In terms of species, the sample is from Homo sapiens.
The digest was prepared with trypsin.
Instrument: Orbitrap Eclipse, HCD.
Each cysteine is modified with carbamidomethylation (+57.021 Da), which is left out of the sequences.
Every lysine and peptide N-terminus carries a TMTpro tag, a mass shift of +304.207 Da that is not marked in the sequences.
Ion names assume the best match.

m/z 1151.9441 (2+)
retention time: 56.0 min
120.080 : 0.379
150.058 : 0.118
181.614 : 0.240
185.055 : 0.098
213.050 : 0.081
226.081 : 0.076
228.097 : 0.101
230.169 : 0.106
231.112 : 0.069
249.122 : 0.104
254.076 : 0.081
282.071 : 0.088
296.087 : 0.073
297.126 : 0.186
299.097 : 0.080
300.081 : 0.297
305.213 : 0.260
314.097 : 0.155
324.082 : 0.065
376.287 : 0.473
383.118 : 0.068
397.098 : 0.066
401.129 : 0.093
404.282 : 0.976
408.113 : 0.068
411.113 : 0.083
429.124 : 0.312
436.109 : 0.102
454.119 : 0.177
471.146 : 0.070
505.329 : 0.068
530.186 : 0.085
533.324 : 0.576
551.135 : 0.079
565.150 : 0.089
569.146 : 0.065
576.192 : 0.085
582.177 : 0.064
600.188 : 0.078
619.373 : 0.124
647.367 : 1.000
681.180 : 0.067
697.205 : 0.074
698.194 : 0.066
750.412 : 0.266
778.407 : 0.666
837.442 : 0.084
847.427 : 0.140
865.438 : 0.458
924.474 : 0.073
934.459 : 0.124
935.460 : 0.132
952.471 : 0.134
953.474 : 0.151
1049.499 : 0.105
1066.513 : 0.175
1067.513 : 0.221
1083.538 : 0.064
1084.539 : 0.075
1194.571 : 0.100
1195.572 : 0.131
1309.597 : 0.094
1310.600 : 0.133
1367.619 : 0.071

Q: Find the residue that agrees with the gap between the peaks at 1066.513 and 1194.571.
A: A difference of 128.058 is observed; it matches glutamine (Q), residue mass 128.059.

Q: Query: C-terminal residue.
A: Methionine, M.

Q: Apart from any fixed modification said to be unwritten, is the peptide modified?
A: Yes, it bears phosphorylation on S13.

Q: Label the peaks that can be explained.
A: y1 +M = 150.06, y2 +F = 297.13, b1 +V = 404.28, b2 +E = 533.32, b3 +N = 647.37, b4 +M = 778.41, b5 +S = 865.44, b6 +S = 952.47, b7 +N = 1066.51, b8 +Q = 1194.57, b9 +D = 1309.60, b5-H2O = 847.43, b6-H2O = 934.46, a1 = 376.29, a2 = 505.33, a3 = 619.37, a4 = 750.41, a5 = 837.44, a6 = 924.47, imm F = 120.08, cleaved tag = 305.21, b6-H2O isotope = 935.46, b6 isotope = 953.47, b7 isotope = 1067.51, b8 isotope = 1195.57, b9 isotope = 1310.60

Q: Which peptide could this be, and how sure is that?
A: VENMSSNQDGNDS(ph)DEFM (99%)

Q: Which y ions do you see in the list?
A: y1 and y2.

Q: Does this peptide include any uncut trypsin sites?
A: Zero.

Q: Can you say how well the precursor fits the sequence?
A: The deviation from the calculated m/z of 1151.9437 is +0.4 ppm.

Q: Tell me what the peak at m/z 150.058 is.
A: m/z 150.058 corresponds to y1, i.e. the last residue (M), charge 1+.